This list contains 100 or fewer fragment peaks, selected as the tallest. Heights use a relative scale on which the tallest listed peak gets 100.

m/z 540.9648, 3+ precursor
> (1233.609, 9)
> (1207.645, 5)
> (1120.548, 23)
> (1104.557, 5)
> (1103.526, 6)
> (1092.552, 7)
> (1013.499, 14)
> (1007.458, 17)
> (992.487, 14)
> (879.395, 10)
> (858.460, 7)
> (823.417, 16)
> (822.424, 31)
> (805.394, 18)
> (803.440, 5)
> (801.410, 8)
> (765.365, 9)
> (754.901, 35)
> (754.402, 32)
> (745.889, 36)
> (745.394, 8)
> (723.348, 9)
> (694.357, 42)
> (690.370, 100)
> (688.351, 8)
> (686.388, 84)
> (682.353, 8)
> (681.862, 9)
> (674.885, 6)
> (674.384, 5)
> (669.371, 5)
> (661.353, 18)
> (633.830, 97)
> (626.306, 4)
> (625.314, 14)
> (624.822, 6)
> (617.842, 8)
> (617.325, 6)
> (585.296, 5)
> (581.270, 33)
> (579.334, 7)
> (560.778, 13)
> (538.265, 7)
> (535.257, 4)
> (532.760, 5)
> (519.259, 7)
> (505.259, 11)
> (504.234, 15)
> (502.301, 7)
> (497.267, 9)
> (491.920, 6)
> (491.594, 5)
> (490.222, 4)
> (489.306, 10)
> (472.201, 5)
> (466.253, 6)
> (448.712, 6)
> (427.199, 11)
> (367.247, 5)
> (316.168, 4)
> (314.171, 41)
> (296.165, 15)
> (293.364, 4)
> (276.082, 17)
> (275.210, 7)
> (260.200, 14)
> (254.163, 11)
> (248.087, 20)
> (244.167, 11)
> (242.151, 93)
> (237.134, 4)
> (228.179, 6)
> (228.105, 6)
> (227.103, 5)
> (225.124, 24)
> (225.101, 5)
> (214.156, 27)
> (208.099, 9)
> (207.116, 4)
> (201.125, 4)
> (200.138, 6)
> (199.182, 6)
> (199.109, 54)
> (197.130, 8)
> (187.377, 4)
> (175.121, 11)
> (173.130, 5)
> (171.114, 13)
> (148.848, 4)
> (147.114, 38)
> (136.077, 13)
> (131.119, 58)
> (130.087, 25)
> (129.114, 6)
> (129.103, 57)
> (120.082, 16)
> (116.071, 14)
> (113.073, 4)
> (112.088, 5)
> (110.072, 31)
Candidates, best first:
  IQIPRPDDPSNQIK	0.99
PTMs: none; Chemical formula: C70H117N21O23; Bond coverage: 11 of 13; Observed mass: 1619.873 Da
Ion assignments: 112.088 immonium R-NH3; 129.103 y1-H2O+; 129.114 immonium R; 130.087 y1-NH3+; 147.114 y1+; 214.156 a2+; 225.124 b2-NH3+; 242.151 b2+; 254.163 int PR; 260.200 y2+; 367.247 int IPR; 427.199 int PSNQ; 502.301 y4+; 581.270 int PRPDD; 585.296 y10++; 617.325 b11++; 624.822 y11-H2O++; 625.314 y11-NH3++; 633.830 y11++; 669.371 y6-NH3+; 681.862 y12-NH3++; 686.388 y6+; 690.370 y12++; 745.394 y13-H2O++; 745.889 y13-NH3++; 754.402 y13++; 754.901 y13++ isotope; 801.410 y7+; 803.440 b7-NH3+; 1013.499 y9+; 1233.609 b11+

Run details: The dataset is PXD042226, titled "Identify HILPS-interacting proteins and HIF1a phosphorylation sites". Organism of origin: Homo sapiens. The sample: material: RNA pull-down eluate; treatment: bait: biotinylated sense HILPS RNA. enzyme=trypsin. Acquired on Q Exactive with HCD.